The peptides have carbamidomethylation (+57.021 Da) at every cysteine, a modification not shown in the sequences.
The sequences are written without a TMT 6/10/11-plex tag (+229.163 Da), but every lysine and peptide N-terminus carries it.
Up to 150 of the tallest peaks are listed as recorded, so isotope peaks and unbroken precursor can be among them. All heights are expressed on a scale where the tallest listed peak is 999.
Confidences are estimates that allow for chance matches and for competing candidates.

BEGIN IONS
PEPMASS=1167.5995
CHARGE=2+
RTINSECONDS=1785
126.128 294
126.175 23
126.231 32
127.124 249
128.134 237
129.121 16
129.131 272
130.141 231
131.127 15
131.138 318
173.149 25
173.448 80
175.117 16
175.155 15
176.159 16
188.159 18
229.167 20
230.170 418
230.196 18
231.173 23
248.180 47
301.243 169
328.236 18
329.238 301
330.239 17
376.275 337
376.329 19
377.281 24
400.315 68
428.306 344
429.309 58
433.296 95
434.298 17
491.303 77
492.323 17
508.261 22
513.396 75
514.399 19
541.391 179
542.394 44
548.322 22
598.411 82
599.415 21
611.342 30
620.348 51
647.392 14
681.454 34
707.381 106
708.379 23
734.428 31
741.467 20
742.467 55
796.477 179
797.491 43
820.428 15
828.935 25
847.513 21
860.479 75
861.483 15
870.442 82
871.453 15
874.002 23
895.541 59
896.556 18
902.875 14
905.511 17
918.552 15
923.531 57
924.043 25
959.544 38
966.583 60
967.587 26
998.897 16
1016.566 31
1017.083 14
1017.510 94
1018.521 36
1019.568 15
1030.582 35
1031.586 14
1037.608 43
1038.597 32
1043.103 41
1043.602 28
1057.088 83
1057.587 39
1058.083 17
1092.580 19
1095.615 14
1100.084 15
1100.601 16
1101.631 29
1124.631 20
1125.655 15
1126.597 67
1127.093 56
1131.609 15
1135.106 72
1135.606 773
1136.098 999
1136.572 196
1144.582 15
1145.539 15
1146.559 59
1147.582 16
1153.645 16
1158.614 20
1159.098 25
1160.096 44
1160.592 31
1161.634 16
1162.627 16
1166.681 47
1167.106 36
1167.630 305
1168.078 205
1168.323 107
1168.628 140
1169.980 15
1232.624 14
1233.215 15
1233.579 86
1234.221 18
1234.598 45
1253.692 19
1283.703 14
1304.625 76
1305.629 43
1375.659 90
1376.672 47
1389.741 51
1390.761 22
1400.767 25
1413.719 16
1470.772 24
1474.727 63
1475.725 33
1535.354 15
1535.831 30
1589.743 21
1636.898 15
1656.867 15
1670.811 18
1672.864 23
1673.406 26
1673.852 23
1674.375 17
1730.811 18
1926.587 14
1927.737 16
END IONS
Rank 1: VVIGM[Oxidation]DVAASEFYSEDK (0.99)
Formula: C98[13C]8H166N20[15N]2O34S | Theoretical neutral mass: 2333.1867 Da | Backbone bonds with an ion: 16 of 16
What each peak is: 126.13 (reporter ion), 127.12 (reporter ion), 128.13 (reporter ion), 129.13 (reporter ion), 130.14 (reporter ion), 131.14 (reporter ion), 230.17 (intact tag), 231.17 (intact tag isotope), 301.24 (a1), 329.24 (b1), 330.24 (b1 isotope), 376.28 (y1), 377.28 (y1 isotope), 400.32 (a2), 428.31 (b2), 429.31 (b2 isotope), 491.30 (y2), 513.40 (a3), 514.40 (a3 isotope), 541.39 (b3), 542.39 (b3 isotope), 598.41 (b4), 599.42 (b4 isotope), 620.35 (y3), 681.45 (b5-CH4SO), 707.38 (y4), 708.38 (y4 isotope), 796.48 (b6-CH4SO), 860.48 (b6), 861.48 (b6 isotope), 870.44 (y5), 871.45 (y5 isotope), 895.54 (b7-CH4SO), 959.54 (b7), 966.58 (b8-CH4SO), 967.59 (b8-CH4SO isotope), 1017.51 (y6), 1018.52 (y6 isotope), 1030.58 (b8), 1031.59 (b8 isotope), 1101.63 (b9), 1135.61 (prec-CH4SO²⁺), 1136.10 (prec-CH4SO²⁺ isotope), 1146.56 (y7), 1158.61 (prec-H2O²⁺), 1159.10 (prec-NH3²⁺), 1233.58 (y8), 1253.69 (b11-CH4SO), 1304.63 (y9), 1305.63 (y9 isotope), 1375.66 (y10), 1376.67 (y10 isotope), 1400.77 (b12-CH4SO), 1474.73 (y11), 1475.73 (y11 isotope), 1589.74 (y12)

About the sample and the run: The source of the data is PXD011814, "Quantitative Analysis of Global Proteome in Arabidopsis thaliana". Origin (species): Arabidopsis thaliana. Sample details: material: seedling. Digestion was done with trypsin. Tandem mass spectra were obtained on Q Exactive by means of HCD fragmentation.